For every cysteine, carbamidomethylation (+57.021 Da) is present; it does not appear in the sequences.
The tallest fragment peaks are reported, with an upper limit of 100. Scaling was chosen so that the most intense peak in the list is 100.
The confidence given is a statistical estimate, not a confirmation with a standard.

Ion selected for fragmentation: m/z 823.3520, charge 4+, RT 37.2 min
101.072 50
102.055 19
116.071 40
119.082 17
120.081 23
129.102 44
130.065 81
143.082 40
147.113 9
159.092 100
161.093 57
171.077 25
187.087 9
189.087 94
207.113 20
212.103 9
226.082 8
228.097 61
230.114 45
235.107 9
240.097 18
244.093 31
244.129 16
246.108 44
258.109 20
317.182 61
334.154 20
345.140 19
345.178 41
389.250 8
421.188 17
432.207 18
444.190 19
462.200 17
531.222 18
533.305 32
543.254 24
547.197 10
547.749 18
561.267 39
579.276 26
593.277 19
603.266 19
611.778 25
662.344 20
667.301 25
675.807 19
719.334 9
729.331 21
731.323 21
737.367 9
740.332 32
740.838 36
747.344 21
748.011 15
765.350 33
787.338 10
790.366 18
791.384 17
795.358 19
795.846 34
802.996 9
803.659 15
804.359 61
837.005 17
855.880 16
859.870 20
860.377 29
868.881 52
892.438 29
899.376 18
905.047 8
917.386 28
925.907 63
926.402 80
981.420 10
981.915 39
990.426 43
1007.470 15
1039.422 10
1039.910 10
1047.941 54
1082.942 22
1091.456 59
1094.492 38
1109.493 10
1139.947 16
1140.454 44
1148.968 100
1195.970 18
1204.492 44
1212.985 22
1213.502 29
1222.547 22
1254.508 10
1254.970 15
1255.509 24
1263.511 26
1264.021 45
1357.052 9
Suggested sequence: STGVSFWTQDSDENEQEQQSDTEEGSNKK [99%]
Calculated mass: 3289.3767 Da; Error: +0.7 ppm; Intensity explained: 81%; Protein match: Protein phosphatase 1 regulatory subunit 12A (PPP1R12A, O14974); Protein positions: 852-880; Residues the ladder does not order: S1-T2, G25-S26, N27-K28
Fragment assignments:
- 101.072: imm Q
- 102.055: imm E
- 120.081: imm F
- 129.102: y1-H2O
- 147.113: y1
- 159.092: imm W
- 161.093: a2
- 171.077: b2-H2O
- 189.087: b2
- 207.113: SF-CO internal
- 212.103: TQ-H2O internal
- 228.097: b3-H2O
- 230.114: TQ internal
- 235.107: SF internal
- 240.097: EQ-H2O internal
- 244.093: QD internal
- 244.129: GVS internal
- 246.108: b3
- 258.109: EQ internal
- 317.182: a4
- 334.154: FW internal
- 345.140: TQD internal
- 345.178: b4
- 389.250: y3
- 421.188: SFW internal
- 432.207: b5
- 531.222: WTQD internal
- 533.305: y5
- 547.749: y10^2
- 561.267: b6-H2O
- 579.276: b6
- 603.266: y11-NH3^2
- 611.778: y11^2
- 662.344: y6
- 667.301: y12-NH3^2
- 675.807: y12^2
- 731.323: y13-H2O^2
- 740.332: y13^2
- 740.838: y13^2 13C
- 747.344: b7-H2O
- 765.350: b7
- 791.384: y7
- 795.358: y14-H2O^2
- 795.846: y14-NH3^2
- 804.359: y14^2
- 859.870: y15-H2O^2
- 860.377: y15-NH3^2
- 868.881: y15^2
- 892.438: y8
- 917.386: y16-NH3^2
- 925.907: y16^2
- 926.402: y16^2 13C
- 981.420: y17-H2O^2
- 981.915: y17-NH3^2
- 990.426: y17^2
- 1007.470: y9
- 1039.422: y18-NH3^2
- 1047.941: y18^2
- 1082.942: y19-NH3^2
- 1091.456: y19^2
- 1094.492: y10
- 1109.493: b10
- 1139.947: y20-H2O^2
- 1140.454: y20-NH3^2
- 1148.968: y20^2
- 1204.492: y21-NH3^2
- 1212.985: y21^2
- 1222.547: y11
- 1254.508: y22-H2O^2
- 1263.511: y22^2
- 1264.021: y22^2 13C

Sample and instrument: Source species: Homo sapiens. Experimental condition: strain: HEK293T; medium: DMEM with 10% fetal calf serum and 2 mM glutamine; method: Q Exactive, HCD, label-free. Proteolysis: trypsin. The peptide ions were fragmented by HCD.